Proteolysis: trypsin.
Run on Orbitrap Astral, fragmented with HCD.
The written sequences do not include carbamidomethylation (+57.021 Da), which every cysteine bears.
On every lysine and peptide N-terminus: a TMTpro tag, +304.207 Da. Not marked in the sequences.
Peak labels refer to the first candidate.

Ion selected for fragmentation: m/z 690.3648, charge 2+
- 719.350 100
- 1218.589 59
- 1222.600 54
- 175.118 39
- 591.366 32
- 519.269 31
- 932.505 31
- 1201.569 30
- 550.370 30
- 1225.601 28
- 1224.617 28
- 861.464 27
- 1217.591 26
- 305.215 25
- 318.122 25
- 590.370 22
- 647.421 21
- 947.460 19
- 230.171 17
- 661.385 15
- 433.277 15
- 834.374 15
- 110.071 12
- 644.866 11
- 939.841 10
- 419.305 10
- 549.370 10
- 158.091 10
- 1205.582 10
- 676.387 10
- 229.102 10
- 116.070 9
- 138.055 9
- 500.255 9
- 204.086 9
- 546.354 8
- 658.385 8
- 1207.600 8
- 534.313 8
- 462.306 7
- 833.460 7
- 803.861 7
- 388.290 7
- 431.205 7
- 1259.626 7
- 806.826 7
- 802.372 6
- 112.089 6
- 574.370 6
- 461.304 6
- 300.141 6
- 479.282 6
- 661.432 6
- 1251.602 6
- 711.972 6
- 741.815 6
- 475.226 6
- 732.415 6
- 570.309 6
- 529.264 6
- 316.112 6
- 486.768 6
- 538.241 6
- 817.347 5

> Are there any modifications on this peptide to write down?
No reportable modification.

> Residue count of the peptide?
9 residues long.

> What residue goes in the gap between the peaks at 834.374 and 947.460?
The gap is 113.086, which matches leucine or isoleucine (L/I), residue mass 113.084.

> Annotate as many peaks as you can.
[(175.118, "y1"), (519.269, "y4"), (719.350, "y6"), (834.374, "y7"), (947.460, "y8"), (433.277, "b1"), (546.354, "b2"), (661.385, "b3"), (732.415, "b4"), (861.464, "b5"), (932.505, "b6"), (158.091, "y1-NH3"), (318.122, "y2-NH3"), (431.205, "y3-NH3"), (817.347, "y7-NH3"), (316.112, "DAE internal"), (305.215, "whole tag")]

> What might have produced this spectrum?
QLDAEALCR, probability 99%

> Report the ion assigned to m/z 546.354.
The ion b2 gives the peak at m/z 546.354; it corresponds to the first 2 residues (QL), charge 1+.

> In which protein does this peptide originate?
High affinity cAMP-specific and IBMX-insensitive 3',5'-cyclic phosphodiesterase 8A (PDE8A, O60658), residues 137 to 145.

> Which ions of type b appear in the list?
b1, b2, b3, b4, b5 and b6.

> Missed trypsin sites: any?
None.